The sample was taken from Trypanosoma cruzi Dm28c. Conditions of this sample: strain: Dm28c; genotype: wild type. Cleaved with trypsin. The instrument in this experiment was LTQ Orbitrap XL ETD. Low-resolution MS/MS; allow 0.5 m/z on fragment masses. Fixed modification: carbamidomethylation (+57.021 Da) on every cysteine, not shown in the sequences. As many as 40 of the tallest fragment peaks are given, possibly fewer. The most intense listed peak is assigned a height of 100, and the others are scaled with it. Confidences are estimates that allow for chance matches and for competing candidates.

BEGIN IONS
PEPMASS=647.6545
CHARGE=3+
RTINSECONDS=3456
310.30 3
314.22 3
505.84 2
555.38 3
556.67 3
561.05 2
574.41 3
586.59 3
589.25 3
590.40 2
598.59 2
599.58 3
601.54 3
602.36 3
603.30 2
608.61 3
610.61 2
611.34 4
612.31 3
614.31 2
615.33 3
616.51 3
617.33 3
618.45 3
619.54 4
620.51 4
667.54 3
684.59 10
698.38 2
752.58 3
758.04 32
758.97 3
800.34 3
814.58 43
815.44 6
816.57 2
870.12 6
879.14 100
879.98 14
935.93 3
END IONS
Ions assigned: 879.14 is y14^2+, 814.58 is y13^2+, 758.04 is y12^2+, 684.59 is y11^2+, 555.38 is y9^2+, 314.22 is b3, 574.41 is b5, 310.30 is y2
Best match: ALELFEEIAENKEDYK
P(correct): 99%
Could also be: n/a
Mods: none
Molecular formula: C87H133N19O31
Theoretical neutral mass: 1939.9415 Da
Share of listed intensity explained: 65%
Bonds covered: 6 of 15
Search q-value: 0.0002